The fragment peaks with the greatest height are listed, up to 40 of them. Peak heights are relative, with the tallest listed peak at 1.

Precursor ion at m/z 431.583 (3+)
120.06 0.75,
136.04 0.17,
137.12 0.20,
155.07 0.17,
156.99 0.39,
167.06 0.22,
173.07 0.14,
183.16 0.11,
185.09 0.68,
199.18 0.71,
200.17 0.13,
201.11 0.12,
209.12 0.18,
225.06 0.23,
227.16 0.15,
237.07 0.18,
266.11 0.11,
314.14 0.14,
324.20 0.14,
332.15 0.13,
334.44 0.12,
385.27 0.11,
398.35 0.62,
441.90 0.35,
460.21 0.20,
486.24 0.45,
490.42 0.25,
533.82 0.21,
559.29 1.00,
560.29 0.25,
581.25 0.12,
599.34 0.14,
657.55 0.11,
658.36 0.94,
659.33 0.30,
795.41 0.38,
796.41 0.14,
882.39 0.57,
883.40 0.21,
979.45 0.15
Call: LLSPSHVVQFR[Label:13C(6)15N(4)]
Estimated probability: 99%
Could also be: none close
Backbone bonds with an ion: 9 of 10
Species: Homo sapiens
Neutral mass: 1291.727 Da
Order not fixed by the main ion series: none
Explained peaks:
120.06 0.75 immonium F,
136.04 0.17 ?,
137.12 0.20 ?,
155.07 0.17 ?,
156.99 0.39 ?,
167.06 0.22 y1-H2O or y2++,
173.07 0.14 ?,
183.16 0.11 ?,
185.09 0.68 y1,
199.18 0.71 a2,
200.17 0.13 ?,
201.11 0.12 ?,
209.12 0.18 b2-H2O,
225.06 0.23 ?,
227.16 0.15 b2,
237.07 0.18 ?,
266.11 0.11 y6+++,
314.14 0.14 b3,
324.20 0.14 ?,
332.15 0.13 y2,
334.44 0.12 ?,
385.27 0.11 ?,
398.35 0.62 y6++,
441.90 0.35 y7++,
460.21 0.20 y3,
486.24 0.45 ?,
490.42 0.25 y8++,
533.82 0.21 y9++,
559.29 1.00 y4,
560.29 0.25 y4 M+1,
581.25 0.12 y10-H2O++,
599.34 0.14 ?,
657.55 0.11 ?,
658.36 0.94 y5,
659.33 0.30 y5 M+1,
795.41 0.38 y6,
796.41 0.14 y6 M+1,
882.39 0.57 y7,
883.40 0.21 y7 M+1,
979.45 0.15 y8

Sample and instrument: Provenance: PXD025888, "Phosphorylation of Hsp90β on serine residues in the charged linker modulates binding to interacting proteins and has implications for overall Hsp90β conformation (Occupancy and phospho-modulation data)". The sample derives from Homo sapiens. For these measurements the instrument was Orbitrap Fusion. Expect fragment mass errors of up to 0.5 m/z.